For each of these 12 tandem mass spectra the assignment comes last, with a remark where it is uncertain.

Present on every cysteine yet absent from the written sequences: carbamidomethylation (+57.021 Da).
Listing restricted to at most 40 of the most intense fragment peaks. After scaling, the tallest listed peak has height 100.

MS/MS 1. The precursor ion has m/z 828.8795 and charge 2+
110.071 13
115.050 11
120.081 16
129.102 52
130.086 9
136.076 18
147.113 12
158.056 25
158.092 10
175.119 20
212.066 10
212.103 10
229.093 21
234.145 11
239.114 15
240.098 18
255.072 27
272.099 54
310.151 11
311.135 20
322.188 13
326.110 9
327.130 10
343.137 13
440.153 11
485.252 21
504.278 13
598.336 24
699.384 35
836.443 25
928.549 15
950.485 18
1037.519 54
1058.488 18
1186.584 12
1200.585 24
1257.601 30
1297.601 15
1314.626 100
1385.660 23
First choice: [+42.0106]-NN[+0.9840]AGGYSNHTLYFR
Match confidence: 75%
Next best: [+42.0106]-N[+0.9840]NAGGYSNHTLYFR (25%)
The site of the modification is ambiguous.
Matched peaks under the best match: 110.071: H immonium, 115.050: internal GG, 120.081: F immonium, 136.076: Y immonium, 158.092: y1-NH3, 175.119: y1, 239.114: internal HT, 311.135: internal YF, 322.188: y2, 485.252: y3, 598.336: y4, 699.384: y5, 836.443: y6, 950.485: y7, 1037.519: y8, 1200.585: y9, 1257.601: y10, 1297.601: y11-NH3, 1314.626: y11, 1385.660: y12

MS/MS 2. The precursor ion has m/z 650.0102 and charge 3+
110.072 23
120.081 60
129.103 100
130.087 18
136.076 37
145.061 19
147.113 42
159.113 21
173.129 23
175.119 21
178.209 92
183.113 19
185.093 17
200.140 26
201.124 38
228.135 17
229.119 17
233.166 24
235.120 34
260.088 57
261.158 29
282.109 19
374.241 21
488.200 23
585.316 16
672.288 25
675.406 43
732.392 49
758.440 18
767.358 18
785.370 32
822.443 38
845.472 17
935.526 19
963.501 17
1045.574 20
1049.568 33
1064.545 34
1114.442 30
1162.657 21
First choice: SGDIDPSIINLM[+15.9949]STILNK picked at isotope +1
Match confidence: 99%
Matched intensity: 45%
Matched peaks: 129.103: y1-H2O, 130.087: y1-NH3, 145.061: b2, 147.113: y1, 260.088: b3, 261.158: y2, 374.241: y3, 488.200: b5, 672.288: b7, 675.406: y6, 758.440: y7-CH4SO, 767.358: b8-H2O, 785.370: b8, 822.443: y7, 935.526: y8, 1049.568: y9, 1162.657: y10

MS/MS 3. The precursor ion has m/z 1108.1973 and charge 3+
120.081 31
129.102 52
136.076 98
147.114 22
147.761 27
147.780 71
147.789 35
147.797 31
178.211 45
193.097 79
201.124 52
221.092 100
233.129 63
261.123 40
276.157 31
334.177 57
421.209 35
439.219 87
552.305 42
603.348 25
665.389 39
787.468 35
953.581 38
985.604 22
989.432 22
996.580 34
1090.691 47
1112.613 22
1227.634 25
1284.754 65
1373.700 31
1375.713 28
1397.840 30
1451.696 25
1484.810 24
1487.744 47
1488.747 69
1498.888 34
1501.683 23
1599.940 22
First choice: no confident match

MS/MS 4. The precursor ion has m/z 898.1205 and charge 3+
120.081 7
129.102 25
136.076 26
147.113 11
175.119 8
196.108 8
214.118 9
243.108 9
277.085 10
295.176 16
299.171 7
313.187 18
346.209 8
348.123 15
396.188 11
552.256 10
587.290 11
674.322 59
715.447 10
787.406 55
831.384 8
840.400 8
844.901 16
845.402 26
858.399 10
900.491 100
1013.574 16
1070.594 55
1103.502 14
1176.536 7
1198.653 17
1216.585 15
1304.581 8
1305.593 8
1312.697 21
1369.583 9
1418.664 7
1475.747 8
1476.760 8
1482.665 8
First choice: M[+15.9949]EAAEKNIAELYNQGILISNSGGPR picked at isotope +1
Match confidence: 99%
Matched intensity: 67%
Matched peaks: 136.076: Y immonium, 175.119: y1, 243.108: internal NQ, 277.085: b2, 299.171: internal NIA, 348.123: b3, 552.256: b10²⁺, 587.290: y6, 674.322: y7, 787.406: y8, 831.384: b15-NH3²⁺, 900.491: y9, 1013.574: y10, 1070.594: y11, 1103.502: b10, 1198.653: y12, 1216.585: b11, 1312.697: y13, 1475.747: y14, 1476.760: y14 13C

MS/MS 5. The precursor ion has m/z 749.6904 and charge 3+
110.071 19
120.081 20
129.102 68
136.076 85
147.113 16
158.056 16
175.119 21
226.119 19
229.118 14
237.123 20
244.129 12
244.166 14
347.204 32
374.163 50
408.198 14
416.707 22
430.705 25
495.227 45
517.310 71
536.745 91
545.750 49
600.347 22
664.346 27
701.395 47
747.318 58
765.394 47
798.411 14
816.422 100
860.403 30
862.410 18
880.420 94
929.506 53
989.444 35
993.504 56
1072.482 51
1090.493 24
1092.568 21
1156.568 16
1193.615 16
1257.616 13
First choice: [+42.0106]-N[+0.9840]IHSHDIETYLDTM[+15.9949]GIATR picked at isotope +1
Match confidence: 90%
Matched intensity: 85%
Matched peaks: 110.071: H immonium, 136.076: Y immonium, 175.119: y1, 229.118: internal DI, 347.204: y3, 374.163: b6²⁺, 408.198: b3, 430.705: b7²⁺, 495.227: b4, 517.310: y5, 536.745: b9-H2O²⁺, 545.750: b9²⁺, 600.347: y6-CH4SO, 664.346: y6, 701.395: y7-CH4SO, 747.318: b6, 765.394: y7, 816.422: y8-CH4SO, 860.403: b7, 862.410: y8-H2O, 880.420: y8, 929.506: y9-CH4SO, 989.444: b8, 993.504: y9, 1072.482: b9-H2O, 1090.493: b9, 1092.568: y10-CH4SO, 1156.568: y10, 1193.615: y11-CH4SO, 1257.616: y11

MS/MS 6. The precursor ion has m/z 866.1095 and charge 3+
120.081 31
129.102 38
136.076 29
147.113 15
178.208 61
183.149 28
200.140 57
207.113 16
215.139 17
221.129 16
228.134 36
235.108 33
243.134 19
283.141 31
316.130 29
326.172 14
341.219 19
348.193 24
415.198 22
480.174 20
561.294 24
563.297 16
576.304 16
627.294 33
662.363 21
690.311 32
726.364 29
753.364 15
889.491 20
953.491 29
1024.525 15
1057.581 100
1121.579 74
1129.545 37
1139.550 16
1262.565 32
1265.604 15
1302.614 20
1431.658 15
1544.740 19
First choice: unassigned

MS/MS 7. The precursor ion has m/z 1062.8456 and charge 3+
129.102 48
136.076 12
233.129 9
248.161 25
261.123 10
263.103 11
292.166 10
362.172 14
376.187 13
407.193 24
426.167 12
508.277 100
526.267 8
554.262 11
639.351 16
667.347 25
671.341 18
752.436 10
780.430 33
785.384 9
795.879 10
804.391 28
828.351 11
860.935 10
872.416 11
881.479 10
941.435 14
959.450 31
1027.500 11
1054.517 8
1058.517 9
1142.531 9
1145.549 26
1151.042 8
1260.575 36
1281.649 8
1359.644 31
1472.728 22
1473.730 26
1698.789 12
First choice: no peptide assigned

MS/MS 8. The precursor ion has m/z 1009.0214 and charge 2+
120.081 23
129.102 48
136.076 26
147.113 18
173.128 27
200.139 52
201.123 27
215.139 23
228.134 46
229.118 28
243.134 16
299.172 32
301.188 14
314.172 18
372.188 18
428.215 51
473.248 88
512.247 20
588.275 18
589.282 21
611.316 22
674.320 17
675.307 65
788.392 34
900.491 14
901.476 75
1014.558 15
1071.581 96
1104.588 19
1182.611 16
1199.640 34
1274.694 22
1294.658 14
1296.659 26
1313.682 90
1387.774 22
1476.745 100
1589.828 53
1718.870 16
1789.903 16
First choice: NIAELYNQGILISN[+0.9840]SGGPR
Match confidence: 99%
Matched intensity: 77%
Matched peaks: 136.076: Y immonium, 173.128: internal IS-CO, 200.139: a2, 201.123: internal IS, 215.139: internal EL-CO, 228.134: b2, 243.134: internal EL, 299.172: b3, 314.172: internal IAE, 428.215: b4, 473.248: y5, 588.275: y6, 675.307: y7, 788.392: y8, 901.476: y9, 1014.558: y10, 1071.581: y11, 1182.611: y12-NH3, 1199.640: y12, 1296.659: y13-NH3, 1313.682: y13, 1476.745: y14, 1589.828: y15, 1718.870: y16, 1789.903: y17

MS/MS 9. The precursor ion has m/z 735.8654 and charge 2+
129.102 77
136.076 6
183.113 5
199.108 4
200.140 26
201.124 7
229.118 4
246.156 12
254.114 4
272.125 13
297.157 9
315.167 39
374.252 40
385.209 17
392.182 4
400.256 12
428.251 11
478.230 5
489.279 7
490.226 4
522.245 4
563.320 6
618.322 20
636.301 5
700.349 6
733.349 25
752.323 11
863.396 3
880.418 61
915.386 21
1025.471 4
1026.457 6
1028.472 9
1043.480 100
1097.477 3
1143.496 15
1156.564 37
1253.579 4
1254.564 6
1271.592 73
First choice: AKDIYFN[+0.9840]EDARK
Match confidence: 99%
Matched intensity: 83%
Matched peaks: 129.102: y1-H2O, 136.076: Y immonium, 183.113: b2-NH3, 200.140: b2, 201.124: internal DI-CO, 229.118: internal DI, 297.157: b3-H2O, 315.167: b3, 374.252: y3, 392.182: internal DIY, 400.256: a4, 428.251: b4, 489.279: y4, 522.245: y8²⁺, 618.322: y5, 636.301: y10²⁺, 700.349: y11²⁺, 733.349: y6, 863.396: y7-NH3, 880.418: y7, 1025.471: y8-H2O, 1026.457: y8-NH3, 1043.480: y8, 1097.477: b9, 1156.564: y9, 1253.579: y10-H2O, 1254.564: y10-NH3, 1271.592: y10

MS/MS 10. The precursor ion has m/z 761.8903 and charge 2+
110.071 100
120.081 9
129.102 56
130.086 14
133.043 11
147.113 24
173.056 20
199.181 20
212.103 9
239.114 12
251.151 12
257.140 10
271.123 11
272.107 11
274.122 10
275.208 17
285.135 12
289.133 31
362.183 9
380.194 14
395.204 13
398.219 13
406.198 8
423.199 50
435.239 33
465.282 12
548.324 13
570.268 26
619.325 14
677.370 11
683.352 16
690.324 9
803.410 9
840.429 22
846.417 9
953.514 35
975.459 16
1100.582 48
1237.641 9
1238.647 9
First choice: [+42.0106]-ELHFLYEICKK picked at isotope +1
Match confidence: 90%
Matched intensity: 66%
Matched peaks: 110.071: H immonium, 120.081: F immonium, 129.102: y1-H2O, 130.086: y1-NH3, 133.043: C(cam) immonium, 147.113: y1, 251.151: internal LH, 257.140: internal HF-CO, 274.122: internal IC, 275.208: y2, 285.135: internal HF, 289.133: internal CK, 398.219: internal LHF, 406.198: internal LYE, 435.239: y3, 548.324: y4, 619.325: y9²⁺, 677.370: y5, 840.429: y6, 953.514: y7, 1100.582: y8, 1237.641: y9, 1238.647: y9 13C

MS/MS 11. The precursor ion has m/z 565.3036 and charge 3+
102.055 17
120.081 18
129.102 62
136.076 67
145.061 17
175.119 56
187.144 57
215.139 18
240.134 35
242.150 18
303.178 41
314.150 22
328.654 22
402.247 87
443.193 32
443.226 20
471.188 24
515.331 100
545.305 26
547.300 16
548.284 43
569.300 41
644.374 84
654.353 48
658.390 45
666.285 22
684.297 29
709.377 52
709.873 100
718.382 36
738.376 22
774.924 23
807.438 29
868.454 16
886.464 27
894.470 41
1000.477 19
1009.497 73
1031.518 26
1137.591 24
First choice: [+42.0106]-TLQGIKDSYELVQR picked at isotope +2
Match confidence: 95%
Matched intensity: 60%
Matched peaks: 102.055: E immonium, 136.076: Y immonium, 175.119: y1, 242.150: internal LQ, 303.178: y2, 402.247: y3, 515.331: y4, 569.300: y9²⁺, 644.374: y5, 654.353: y11²⁺, 709.377: y12-H2O²⁺, 709.873: y12-NH3²⁺, 718.382: y12²⁺, 774.924: y13²⁺, 807.438: y6, 894.470: y7, 1009.497: y8, 1137.591: y9

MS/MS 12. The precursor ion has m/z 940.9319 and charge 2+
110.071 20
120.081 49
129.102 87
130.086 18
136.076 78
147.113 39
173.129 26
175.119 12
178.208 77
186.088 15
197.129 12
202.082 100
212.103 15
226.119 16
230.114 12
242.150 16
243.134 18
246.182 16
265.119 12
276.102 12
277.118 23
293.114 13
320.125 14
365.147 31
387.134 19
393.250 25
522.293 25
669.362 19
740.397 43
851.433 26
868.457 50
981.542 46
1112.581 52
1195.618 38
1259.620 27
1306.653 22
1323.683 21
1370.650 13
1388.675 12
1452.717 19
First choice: SNYEQM[+15.9949]MIQAFEFVK
Match confidence: 98%
Matched intensity: 76%
Matched peaks: 120.081: F immonium, 129.102: y1-H2O, 130.086: y1-NH3, 136.076: Y immonium, 147.113: y1, 202.082: b2, 242.150: internal IQ, 246.182: y2, 265.119: internal YE-CO, 276.102: internal QM[+15.9949], 277.118: internal FE, 293.114: internal YE, 365.147: b3, 393.250: y3, 522.293: y4, 669.362: y5, 740.397: y6, 851.433: y7-NH3, 868.457: y7, 981.542: y8, 1112.581: y9, 1195.618: y10-CH4SO, 1259.620: y10, 1323.683: y11-CH4SO, 1370.650: y11-NH3, 1452.717: y12-CH4SO

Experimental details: Sample: Borreliella burgdorferi.